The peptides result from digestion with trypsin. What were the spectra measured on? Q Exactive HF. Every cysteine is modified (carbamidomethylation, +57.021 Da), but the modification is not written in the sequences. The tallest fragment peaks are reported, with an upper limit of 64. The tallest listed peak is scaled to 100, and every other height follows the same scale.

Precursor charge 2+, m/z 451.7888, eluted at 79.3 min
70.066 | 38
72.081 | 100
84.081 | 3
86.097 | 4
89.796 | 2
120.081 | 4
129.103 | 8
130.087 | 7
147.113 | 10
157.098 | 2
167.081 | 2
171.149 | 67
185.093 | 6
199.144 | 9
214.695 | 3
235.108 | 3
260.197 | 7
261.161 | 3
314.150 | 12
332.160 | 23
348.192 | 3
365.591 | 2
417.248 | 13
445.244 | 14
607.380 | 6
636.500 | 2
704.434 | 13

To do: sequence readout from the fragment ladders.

The neutral mass of the precursor (m/z 451.7888, 2+) is 901.563 Da.

The y series is read from the C-terminus and starts from water plus a proton (19.018):
y1 147.113: +128.095 = K
y2 260.197: +113.084 = L/I
y ion 607.380: +347.183 = a gap that this step does not resolve
y ion 704.434: +97.054 = P
Step from the final y ion to the whole peptide (MH+): 198.14 = perhaps V + V

These steps get as far as [198.14 Da]P[347.183 Da]LK, leaving the gaps open. L is written for L/I.

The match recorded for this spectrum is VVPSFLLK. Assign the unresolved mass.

Gap 198.14 -> VV (198.137)
Gap 347.183 -> SFL (347.185)
Total: 901.564 Da calculated, 901.563 Da from the precursor.

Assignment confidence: 0.98
Annotation: 70.066 = imm. P | 72.081 = imm. V | 84.081 = imm. K-NH3 | 86.097 = imm. L/I | 120.081 = imm. F | 129.103 = y1-H2O | 130.087 = y1-NH3 | 147.113 = y1 | 157.098 = int. PS-CO | 167.081 = int. PS-H2O | 171.149 = a2 | 185.093 = int. PS | 199.144 = b2 | 235.108 = int. SF | 260.197 = y2 | 261.161 = int. FL | 314.150 = int. PSF-H2O | 332.160 = int. PSF | 348.192 = int. SFL | 445.244 = int. PSFL | 607.380 = y5 | 704.434 = y6